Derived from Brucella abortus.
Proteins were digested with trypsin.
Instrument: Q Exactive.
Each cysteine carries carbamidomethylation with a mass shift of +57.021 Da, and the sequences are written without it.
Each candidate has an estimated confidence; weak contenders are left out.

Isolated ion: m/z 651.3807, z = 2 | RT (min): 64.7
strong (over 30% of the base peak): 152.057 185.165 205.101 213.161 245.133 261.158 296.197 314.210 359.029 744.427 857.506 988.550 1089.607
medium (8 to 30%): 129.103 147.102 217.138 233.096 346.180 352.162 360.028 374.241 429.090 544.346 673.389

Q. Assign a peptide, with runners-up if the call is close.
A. VLTMLAEGLLNK (confidence 0.99)

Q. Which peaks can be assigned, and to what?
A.
- y2, 261.158
- y3, 374.241
- y5, 544.346
- y6, 673.389
- y7, 744.427
- y8, 857.506
- y9, 988.550
- y10, 1089.607
- b2, 213.161
- b3, 314.210
- y1-H2O, 129.103
- b3-H2O, 296.197
- a2, 185.165
- internal TM-CO, 205.101
- internal ML-CO, 217.138
- internal TM, 233.096
- internal ML, 245.133
- internal LTM, 346.180